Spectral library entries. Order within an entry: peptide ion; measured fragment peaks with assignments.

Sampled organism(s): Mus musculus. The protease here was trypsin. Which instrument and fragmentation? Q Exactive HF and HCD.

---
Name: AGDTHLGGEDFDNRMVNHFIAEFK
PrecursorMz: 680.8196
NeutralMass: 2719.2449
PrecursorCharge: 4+
productMz: [102.055, 110.072, 120.081, 129.067, 129.102, 130.086, 147.113, 239.114, 243.133, 244.093, 251.150, 276.170, 294.181, 405.213, 446.241, 454.205, 468.331, 482.200, 494.262, 502.594, 567.288, 581.414, 589.961, 595.283, 601.319, 607.348, 646.956, 656.286, 676.565, 676.815, 688.352, 695.979, 696.328, 696.433, 703.656, 705.310, 709.332, 710.324, 743.335, 747.027, 753.387, 754.414, 766.684, 787.421, 809.702, 825.484, 826.503, 844.443, 858.377, 884.424, 915.398, 942.450, 953.394, 954.534, 956.523, 969.939, 973.485, 975.414, 983.933, 1063.494, 1067.614, 1215.493, 1235.518, 1253.679]
h: [2295, 10000, 7725, 741, 4270, 2495, 3823, 956, 745, 987, 755, 775, 6895, 676, 1130, 1367, 709, 2595, 2471, 1473, 1166, 1122, 1131, 3176, 2070, 4111, 1691, 2467, 1516, 2135, 3669, 697, 1164, 1223, 868, 1670, 1992, 879, 2021, 1077, 978, 3618, 991, 1152, 1120, 1755, 683, 4990, 947, 998, 6206, 697, 1449, 6660, 898, 743, 2344, 804, 1724, 1472, 1450, 983, 867, 1155]
label: ["imm. E", "imm. H", "imm. F", "b2", "y1-H2O", "y1-NH3", "y1", "internal-TH", null, "b3", "internal-HL", "y2-H2O", "y2", "y3-H2O", "y7^2", "a5", null, "b5", "y4", "y12^3", "a6", null, "y14^3", "b6", null, "y5", null, "b18^3", "p-NH3^4", "p-NH3^4 13C", null, null, null, null, null, "b19^3", "b8", null, null, "y19^3", "y12^2", "y6", "b21^3", null, "b22^3", null, null, null, "b16^2", null, "b17^2", null, "b10", null, null, null, null, "b18-NH3^2", "b18^2", "y18^2", null, "b12", null, null]
P(correct): 99%

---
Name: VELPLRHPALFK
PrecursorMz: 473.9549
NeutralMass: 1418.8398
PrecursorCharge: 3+
productMz: [102.055, 110.072, 120.081, 129.102, 130.086, 136.076, 141.103, 147.113, 169.097, 183.113, 183.150, 197.130, 201.123, 213.078, 215.139, 229.118, 244.164, 276.172, 282.182, 288.181, 294.181, 322.703, 336.701, 360.222, 367.246, 379.246, 393.243, 407.265, 435.200, 449.786, 452.780, 457.763, 466.778, 478.304, 480.328, 504.306, 507.300, 514.314, 514.810, 523.319, 531.322, 533.307, 539.831, 575.356, 587.851, 596.373, 617.389, 646.382, 651.892, 660.894, 672.391, 708.443, 746.432, 757.488, 785.480, 845.504, 898.562, 914.534, 932.544, 950.560, 981.605, 1027.606, 1045.631, 1078.653]
h: [1234, 1048, 3066, 4265, 2676, 725, 440, 4746, 1074, 683, 476, 446, 8804, 607, 1896, 10000, 489, 563, 975, 1553, 4512, 621, 1958, 525, 739, 1025, 4504, 1411, 715, 1395, 620, 1067, 1086, 772, 459, 954, 967, 735, 532, 512, 1089, 447, 9971, 2196, 547, 6035, 1188, 428, 1259, 4519, 1207, 608, 938, 1002, 3054, 963, 1254, 537, 1107, 426, 535, 701, 471, 1238]
label: ["imm. E", "imm. H", "imm. F", "y1-H2O", "y1-NH3", null, "internal-PA-CO", "y1", "internal-PA", null, null, null, "a2", null, null, "b2", null, "y2-H2O", "internal-PAL", "y5^2", "y2", null, null, "y9^3", "internal-PLR", null, null, "y3", null, null, null, null, null, "y4", "internal-LPLR", "internal-PLRH", "b9^2", null, null, null, "y9-NH3^2", null, "y9^2", "y5", null, "y10^2", null, null, "y11-H2O^2", "y11^2", "internal-PLRHPA", "b6", null, null, null, "b7", null, null, null, null, "y8", null, null, "y9"]
P(correct): 99%